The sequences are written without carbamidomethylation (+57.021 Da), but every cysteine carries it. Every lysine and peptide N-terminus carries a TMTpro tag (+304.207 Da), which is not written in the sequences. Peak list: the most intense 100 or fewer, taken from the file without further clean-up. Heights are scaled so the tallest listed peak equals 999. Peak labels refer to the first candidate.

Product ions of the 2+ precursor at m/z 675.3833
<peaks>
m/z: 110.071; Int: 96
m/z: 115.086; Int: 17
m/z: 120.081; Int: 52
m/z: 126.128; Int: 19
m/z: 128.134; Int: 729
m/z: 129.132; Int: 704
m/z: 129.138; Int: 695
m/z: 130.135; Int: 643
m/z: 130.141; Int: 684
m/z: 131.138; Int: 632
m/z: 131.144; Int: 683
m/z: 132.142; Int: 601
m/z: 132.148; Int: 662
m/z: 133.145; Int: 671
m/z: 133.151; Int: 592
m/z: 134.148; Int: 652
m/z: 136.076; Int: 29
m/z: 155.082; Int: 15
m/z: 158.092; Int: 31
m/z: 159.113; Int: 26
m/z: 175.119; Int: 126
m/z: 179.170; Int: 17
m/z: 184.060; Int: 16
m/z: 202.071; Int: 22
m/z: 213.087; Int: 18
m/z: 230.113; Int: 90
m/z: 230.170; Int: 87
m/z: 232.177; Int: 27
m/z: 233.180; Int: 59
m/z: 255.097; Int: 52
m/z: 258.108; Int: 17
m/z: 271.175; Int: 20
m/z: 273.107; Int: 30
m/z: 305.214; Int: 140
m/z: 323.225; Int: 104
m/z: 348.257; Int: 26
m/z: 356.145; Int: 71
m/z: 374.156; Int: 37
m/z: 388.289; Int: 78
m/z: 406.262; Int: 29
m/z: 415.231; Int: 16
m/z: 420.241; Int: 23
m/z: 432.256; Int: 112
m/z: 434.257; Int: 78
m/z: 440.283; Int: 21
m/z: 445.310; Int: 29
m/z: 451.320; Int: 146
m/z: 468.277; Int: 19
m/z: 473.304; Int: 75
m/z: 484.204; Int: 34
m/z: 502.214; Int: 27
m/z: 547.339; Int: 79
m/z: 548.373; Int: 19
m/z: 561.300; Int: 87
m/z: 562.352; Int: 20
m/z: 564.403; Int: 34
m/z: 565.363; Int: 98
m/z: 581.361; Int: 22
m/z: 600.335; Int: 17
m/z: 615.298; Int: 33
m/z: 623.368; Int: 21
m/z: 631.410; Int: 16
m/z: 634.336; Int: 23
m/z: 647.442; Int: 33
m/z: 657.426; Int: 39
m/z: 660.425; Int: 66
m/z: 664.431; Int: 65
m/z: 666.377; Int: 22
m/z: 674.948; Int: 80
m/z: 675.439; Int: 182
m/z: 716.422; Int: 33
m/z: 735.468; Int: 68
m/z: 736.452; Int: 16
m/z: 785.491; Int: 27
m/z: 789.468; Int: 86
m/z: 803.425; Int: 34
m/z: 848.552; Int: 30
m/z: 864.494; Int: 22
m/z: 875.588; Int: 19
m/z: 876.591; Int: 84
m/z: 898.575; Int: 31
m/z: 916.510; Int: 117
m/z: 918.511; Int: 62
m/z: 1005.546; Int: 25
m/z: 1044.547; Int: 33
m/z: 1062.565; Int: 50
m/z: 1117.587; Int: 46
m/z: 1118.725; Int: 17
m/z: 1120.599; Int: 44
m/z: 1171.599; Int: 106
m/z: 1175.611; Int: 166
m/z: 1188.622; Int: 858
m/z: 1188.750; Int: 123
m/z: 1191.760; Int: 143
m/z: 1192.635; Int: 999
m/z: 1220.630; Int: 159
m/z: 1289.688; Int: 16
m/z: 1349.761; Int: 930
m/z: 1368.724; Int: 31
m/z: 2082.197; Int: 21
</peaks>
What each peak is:
m/z 126.128: reporter
m/z 128.134: reporter
m/z 129.132: reporter
m/z 129.138: reporter
m/z 130.135: reporter
m/z 130.141: reporter
m/z 131.138: reporter
m/z 131.144: reporter
m/z 132.142: reporter
m/z 132.148: reporter
m/z 133.145: reporter
m/z 133.151: reporter
m/z 134.148: reporter
m/z 158.092: y1-17
m/z 175.119: y1
m/z 271.175: y2-17
m/z 305.214: tag ion
m/z 406.262: a1
m/z 415.231: y4-17
m/z 432.256: y4
m/z 434.257: b1
m/z 547.339: b2
m/z 561.300: y5
m/z 660.425: b3
m/z 666.377: p-18(2+)
m/z 789.468: b4
m/z 803.425: y7
m/z 916.510: y8
m/z 918.511: b5
m/z 1005.546: b6
m/z 1044.547: b7-18
m/z 1062.565: b7
m/z 1349.761: p
Potential peptides:
1. ELLEESGLR (0.99)
Molecular formula: C52[13C]7H101N13[15N]2O20 | Theoretical neutral mass: 1348.7523 Da | Protein: Oxidized purine nucleoside triphosphate hydrolase (Nudt1, P53369) | Position in protein: 52-60

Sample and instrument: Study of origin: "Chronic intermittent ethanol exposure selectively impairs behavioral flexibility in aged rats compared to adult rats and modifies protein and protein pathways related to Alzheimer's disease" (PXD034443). Organism of origin: Rattus norvegicus. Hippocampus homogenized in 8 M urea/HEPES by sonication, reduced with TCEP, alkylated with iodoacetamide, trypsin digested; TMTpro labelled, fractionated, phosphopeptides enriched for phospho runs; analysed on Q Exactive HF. Sample conditions: material: hippocampus; time: aged (70 weeks old at start); tmt mix: ethanol gavage and water gavage rats; fraction: 15. Enzyme: trypsin. Instrument: Q Exactive HF.